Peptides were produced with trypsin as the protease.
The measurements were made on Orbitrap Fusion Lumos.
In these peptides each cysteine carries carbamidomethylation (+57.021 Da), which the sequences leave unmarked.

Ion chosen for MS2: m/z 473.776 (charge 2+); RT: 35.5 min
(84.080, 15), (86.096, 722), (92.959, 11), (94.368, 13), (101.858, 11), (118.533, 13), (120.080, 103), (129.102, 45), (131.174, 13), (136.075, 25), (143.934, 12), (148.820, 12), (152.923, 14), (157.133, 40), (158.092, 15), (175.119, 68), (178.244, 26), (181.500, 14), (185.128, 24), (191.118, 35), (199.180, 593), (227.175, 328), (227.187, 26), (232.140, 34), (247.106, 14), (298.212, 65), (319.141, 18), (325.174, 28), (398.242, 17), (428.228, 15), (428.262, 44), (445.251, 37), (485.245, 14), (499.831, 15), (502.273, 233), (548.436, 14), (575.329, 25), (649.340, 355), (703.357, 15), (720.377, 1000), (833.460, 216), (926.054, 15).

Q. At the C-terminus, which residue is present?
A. That is arginine (R).

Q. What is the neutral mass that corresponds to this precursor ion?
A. 945.537 Da, found by subtracting 1.00728 from the m/z and multiplying the difference by 2.

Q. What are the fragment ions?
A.
- L/I immonium, 86.096
- F immonium, 120.080
- int. LA-CO, 157.133
- y1-NH3, 158.092
- y1, 175.119
- int. LA, 185.128
- a2, 199.180
- b2, 227.175
- y2, 232.140
- b3, 298.212
- int. FGN, 319.141
- y6²⁺, 325.174
- y4-NH3, 428.228
- y4, 445.251
- y5-NH3, 485.245
- y5, 502.273
- y6, 649.340
- y7-NH3, 703.357
- y7, 720.377
- y8, 833.460

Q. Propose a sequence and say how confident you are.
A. ILAFGNVGR (high, 99%)

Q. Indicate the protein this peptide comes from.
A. 3-phosphoglycerate dehydrogenase (CTM58_04520, A0A2M8TU09), residues 137 to 145; it is shared, with other genes numbering 3.